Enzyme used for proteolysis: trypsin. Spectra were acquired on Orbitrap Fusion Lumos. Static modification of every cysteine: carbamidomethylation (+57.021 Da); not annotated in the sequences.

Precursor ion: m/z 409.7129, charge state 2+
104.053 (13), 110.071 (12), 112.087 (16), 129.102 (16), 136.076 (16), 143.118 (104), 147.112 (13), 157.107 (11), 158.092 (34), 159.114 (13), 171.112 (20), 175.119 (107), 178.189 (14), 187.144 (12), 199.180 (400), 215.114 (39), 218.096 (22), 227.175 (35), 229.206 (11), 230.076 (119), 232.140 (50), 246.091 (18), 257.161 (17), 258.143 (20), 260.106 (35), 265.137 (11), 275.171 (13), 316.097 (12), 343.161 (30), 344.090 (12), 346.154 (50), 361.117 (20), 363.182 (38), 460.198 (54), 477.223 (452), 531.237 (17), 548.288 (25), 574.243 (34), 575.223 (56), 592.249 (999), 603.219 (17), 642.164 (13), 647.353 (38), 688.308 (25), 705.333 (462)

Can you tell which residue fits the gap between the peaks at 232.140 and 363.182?
The step is 131.042; methionine (M) has residue mass 131.040 and matches it.

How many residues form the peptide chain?
Its length is 7 residues.

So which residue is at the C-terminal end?
R (arginine).

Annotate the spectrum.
{"592.249": "y(5)", "705.333": "y(6)", "477.223": "y(4)", "199.180": "a(2)", "230.076": "int(DN)", "175.119": "y(1)", "575.223": "y(5)-NH3", "460.198": "y(4)-NH3", "346.154": "y(3)-NH3", "232.140": "y(2)", "215.114": "y(2)-NH3", "363.182": "y(3)", "227.175": "b(2)", "574.243": "y(5)-H2O", "158.092": "y(1)-NH3", "343.161": "int(LDN)", "688.308": "y(6)-NH3", "218.096": "int(NM-CO)", "361.117": "int(DNM)", "246.091": "int(NM)", "112.087": "imm R-NH3", "104.053": "imm M", "157.107": "y(1)-H2O"}

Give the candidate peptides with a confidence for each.
- ILDNMGR	very strong

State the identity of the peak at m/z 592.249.
m/z 592.249 = y(5); the last 5 residues (DNMGR), charge 1+.

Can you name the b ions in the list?
b2.

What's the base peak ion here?
The ion y(5) accounts for m/z 592.249: the last 5 residues (DNMGR), charge 1+.